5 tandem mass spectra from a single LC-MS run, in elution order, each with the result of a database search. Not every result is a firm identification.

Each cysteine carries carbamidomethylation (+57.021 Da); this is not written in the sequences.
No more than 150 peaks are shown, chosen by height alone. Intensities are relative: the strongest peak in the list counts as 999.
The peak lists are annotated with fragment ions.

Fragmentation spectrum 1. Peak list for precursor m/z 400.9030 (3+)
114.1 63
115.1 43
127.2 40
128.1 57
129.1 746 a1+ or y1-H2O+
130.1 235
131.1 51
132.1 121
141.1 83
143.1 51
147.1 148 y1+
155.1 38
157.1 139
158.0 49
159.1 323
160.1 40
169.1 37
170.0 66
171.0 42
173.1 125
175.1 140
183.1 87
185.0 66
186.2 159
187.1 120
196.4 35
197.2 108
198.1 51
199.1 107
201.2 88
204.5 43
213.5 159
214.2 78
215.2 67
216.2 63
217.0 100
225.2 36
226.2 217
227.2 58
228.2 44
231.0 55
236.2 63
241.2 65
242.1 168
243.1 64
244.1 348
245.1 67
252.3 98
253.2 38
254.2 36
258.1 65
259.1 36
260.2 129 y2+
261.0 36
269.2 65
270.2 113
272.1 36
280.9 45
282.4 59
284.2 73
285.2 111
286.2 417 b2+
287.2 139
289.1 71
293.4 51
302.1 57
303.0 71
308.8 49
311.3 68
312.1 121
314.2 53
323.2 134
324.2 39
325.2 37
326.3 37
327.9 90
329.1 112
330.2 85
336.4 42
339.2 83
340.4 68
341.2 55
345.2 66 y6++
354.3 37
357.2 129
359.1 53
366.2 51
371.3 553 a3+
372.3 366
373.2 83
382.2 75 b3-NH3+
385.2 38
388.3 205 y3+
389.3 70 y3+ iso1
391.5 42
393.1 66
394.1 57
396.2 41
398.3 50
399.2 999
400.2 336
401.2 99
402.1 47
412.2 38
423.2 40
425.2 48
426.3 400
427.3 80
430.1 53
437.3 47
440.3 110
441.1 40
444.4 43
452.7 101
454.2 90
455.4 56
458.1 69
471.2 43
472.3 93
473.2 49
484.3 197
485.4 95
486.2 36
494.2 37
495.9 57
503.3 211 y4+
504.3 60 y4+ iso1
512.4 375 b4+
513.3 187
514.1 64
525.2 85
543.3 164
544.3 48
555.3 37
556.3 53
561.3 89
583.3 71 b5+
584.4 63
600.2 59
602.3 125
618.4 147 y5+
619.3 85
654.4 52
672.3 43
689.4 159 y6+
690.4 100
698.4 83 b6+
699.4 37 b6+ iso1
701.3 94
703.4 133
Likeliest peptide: REILADDKLK
Chance of being right: 95%
Runners-up: nothing close

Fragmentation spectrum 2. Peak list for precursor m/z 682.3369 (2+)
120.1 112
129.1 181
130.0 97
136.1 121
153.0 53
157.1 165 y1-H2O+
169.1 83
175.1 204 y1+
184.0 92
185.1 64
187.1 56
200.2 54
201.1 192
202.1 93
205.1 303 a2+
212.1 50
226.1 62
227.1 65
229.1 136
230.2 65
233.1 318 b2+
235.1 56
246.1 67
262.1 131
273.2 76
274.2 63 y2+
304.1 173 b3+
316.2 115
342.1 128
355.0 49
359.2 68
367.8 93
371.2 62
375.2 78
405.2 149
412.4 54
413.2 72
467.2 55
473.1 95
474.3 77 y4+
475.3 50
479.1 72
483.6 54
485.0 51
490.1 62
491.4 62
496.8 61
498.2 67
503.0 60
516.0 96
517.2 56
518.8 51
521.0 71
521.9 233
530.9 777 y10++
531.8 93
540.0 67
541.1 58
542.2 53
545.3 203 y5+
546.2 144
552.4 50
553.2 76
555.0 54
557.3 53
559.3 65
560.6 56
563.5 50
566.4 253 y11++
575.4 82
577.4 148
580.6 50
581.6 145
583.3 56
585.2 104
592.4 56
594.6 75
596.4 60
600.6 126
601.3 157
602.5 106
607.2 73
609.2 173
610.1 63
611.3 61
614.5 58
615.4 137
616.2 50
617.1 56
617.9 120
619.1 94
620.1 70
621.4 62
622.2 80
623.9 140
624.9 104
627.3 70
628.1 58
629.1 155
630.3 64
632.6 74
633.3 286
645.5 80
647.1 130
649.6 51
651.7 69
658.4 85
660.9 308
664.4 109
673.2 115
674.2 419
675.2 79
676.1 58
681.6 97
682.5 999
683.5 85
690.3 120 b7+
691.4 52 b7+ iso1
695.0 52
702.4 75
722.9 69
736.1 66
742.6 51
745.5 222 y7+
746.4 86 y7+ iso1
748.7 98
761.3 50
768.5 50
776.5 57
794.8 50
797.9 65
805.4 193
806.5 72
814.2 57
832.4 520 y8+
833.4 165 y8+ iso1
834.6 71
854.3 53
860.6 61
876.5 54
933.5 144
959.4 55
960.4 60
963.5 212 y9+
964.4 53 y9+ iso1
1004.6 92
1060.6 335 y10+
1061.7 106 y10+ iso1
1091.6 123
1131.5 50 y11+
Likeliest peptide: TMAPMSAEATVVR
Chance of being right: 98%
Runners-up: nothing close

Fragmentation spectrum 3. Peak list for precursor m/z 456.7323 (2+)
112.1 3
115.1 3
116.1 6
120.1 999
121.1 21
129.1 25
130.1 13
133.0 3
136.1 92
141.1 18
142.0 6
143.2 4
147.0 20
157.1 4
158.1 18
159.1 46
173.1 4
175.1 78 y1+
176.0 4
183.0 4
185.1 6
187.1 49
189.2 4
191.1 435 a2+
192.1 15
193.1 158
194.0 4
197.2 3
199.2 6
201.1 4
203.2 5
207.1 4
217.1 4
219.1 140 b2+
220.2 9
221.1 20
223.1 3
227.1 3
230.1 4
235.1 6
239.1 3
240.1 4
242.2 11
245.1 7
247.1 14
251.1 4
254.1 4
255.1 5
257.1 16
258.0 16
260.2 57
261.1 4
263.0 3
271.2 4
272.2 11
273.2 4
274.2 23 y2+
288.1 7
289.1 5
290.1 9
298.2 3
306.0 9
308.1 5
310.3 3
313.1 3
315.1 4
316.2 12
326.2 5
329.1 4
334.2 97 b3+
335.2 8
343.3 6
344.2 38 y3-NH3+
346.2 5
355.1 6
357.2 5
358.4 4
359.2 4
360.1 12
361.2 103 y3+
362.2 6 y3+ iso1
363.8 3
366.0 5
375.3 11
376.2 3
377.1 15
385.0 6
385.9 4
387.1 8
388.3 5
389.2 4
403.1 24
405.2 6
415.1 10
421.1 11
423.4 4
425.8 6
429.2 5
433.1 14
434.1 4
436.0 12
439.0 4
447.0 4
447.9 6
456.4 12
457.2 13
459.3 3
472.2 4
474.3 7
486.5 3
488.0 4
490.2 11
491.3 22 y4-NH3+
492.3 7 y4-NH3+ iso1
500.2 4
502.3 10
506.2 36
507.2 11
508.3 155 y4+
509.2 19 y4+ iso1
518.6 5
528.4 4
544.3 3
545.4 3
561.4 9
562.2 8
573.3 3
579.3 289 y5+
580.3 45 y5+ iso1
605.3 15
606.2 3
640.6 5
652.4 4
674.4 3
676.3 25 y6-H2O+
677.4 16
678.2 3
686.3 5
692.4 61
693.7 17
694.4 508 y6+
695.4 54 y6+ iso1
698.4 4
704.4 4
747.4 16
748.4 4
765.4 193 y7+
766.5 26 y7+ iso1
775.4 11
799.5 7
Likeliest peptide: FADAFSVR
Chance of being right: 99%
Runners-up: nothing close

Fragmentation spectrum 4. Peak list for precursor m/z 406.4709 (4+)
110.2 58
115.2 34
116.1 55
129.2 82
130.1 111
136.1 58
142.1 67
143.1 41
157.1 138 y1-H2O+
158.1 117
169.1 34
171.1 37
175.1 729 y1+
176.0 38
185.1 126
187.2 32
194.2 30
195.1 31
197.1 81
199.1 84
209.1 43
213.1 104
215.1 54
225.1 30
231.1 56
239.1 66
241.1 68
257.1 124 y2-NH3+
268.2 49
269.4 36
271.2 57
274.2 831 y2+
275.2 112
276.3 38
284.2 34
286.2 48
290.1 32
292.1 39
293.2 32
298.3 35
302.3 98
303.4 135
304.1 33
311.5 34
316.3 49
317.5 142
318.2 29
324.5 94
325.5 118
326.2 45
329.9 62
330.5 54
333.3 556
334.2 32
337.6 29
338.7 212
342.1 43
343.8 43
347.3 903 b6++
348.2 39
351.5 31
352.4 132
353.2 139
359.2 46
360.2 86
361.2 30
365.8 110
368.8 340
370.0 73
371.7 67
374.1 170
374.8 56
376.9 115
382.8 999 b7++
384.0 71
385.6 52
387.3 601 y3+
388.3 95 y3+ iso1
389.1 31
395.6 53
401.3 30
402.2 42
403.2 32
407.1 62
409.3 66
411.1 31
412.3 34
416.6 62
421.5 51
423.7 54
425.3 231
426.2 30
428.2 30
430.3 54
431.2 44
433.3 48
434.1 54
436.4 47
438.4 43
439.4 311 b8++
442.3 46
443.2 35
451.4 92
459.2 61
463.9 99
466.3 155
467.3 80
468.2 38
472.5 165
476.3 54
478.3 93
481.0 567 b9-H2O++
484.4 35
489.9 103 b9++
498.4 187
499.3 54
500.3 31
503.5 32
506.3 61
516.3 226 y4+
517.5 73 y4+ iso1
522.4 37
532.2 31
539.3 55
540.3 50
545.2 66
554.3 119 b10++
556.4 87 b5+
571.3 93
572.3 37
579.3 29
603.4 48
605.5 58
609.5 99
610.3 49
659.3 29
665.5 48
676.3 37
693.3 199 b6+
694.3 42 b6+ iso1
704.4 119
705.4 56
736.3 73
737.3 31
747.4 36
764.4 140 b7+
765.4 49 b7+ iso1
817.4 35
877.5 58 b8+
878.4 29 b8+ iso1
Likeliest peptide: NGDRLHALTEELVR
Chance of being right: 98%
Runners-up: nothing close

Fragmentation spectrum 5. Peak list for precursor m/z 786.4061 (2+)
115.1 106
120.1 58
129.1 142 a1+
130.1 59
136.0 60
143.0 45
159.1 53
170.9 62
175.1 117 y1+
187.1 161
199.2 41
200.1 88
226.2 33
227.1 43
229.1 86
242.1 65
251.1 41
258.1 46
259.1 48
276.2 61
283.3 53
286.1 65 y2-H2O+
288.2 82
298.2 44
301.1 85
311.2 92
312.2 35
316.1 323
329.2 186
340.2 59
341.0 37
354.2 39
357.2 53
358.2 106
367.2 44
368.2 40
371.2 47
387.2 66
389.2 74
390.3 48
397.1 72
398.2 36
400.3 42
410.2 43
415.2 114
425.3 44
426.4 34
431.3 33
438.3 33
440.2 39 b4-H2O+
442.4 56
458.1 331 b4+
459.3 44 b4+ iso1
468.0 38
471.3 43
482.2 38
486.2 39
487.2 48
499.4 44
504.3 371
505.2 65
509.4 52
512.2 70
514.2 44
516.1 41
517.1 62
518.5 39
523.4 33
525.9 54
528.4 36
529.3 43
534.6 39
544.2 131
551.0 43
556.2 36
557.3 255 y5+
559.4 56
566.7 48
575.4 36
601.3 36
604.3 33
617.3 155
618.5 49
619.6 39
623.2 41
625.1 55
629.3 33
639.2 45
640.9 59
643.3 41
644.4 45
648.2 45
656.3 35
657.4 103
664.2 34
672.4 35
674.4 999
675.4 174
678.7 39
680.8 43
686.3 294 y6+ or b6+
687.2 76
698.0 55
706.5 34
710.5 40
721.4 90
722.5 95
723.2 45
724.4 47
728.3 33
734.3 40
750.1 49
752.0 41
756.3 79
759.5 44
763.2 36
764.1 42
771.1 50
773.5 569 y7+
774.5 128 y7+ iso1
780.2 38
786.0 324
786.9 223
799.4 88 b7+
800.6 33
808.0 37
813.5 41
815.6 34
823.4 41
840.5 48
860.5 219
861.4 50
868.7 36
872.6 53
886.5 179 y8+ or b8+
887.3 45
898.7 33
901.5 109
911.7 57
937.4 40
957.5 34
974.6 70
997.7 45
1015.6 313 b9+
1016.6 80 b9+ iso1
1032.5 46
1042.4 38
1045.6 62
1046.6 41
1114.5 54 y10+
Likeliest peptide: RDSVIDLSEPGVER
Chance of being right: 25%
Runners-up: AVDVTAENAEINGIR (20%); other (55%)

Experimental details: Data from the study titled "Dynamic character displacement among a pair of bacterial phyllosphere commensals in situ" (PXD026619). The study's record names Rhizobium sp. Leaf68 and Sphingomonas sp. Leaf257. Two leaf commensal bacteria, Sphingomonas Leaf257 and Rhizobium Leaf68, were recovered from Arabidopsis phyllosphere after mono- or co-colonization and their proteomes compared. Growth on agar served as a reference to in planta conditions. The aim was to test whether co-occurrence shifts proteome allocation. Digestion of the proteins employed trypsin. Acquisition: HCD on Orbitrap Fusion. Low-resolution MS/MS; allow 0.5 m/z on fragment masses.